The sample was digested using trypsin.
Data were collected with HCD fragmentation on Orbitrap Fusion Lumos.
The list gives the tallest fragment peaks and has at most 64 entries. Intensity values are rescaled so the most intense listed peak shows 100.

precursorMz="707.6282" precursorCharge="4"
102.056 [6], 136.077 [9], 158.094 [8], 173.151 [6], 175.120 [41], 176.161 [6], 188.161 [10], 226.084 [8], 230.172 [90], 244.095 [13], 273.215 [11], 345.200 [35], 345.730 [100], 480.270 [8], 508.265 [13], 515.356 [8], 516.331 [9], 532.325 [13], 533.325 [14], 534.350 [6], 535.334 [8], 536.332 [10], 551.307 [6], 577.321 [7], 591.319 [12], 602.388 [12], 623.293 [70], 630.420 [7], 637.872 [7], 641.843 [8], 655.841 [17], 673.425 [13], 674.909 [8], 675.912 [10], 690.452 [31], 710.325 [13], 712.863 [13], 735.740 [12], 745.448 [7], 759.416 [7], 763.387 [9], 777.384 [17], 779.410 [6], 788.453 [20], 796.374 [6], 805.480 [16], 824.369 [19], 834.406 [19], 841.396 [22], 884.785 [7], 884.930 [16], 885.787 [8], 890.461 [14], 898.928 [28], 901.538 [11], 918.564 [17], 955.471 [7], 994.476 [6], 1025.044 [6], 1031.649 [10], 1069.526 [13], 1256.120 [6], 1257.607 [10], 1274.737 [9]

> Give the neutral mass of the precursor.
That works out to 2826.484 Da: (m/z − 1.00728) × 4.

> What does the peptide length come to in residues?
It contains 18 residues.

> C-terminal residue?
Arginine [R].

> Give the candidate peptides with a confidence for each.
- [TMT6plex]-DYDSNK[TMT6plex]ENENELLDASK[TMT6plex]R, probability 0.99

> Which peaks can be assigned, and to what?
m/z 102.056: imm. E
m/z 136.077: imm. Y
m/z 158.094: y1-NH3
m/z 175.120: y1
m/z 226.084: internal-EN-H2O
m/z 230.172: whole tag
m/z 244.095: internal-EN
m/z 345.200: b1
m/z 345.730: y4 2+
m/z 480.270: a2
m/z 508.265: b2
m/z 515.356: y2-NH3
m/z 516.331: y7 2+
m/z 591.319: b6 2+
m/z 602.388: y3-NH3
m/z 623.293: b3
m/z 637.872: y9 2+
m/z 655.841: b7 2+
m/z 673.425: y4-NH3
m/z 690.452: y4
m/z 710.325: b4
m/z 712.863: b8 2+
m/z 735.740: y15 3+
m/z 759.416: y11 2+
m/z 777.384: b9 2+
m/z 788.453: y5-NH3
m/z 796.374: a5
m/z 805.480: y5
m/z 824.369: b5
m/z 834.406: b10 2+
m/z 898.928: b11 2+
m/z 901.538: y6-NH3
m/z 918.564: y6
m/z 955.471: b12 2+
m/z 1031.649: y7
m/z 1069.526: b14 2+
m/z 1274.737: y9

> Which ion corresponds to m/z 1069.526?
Peak m/z 1069.526 -> b14 2+: the first 14 residues (DYDSNKENENELLD), charge 2+.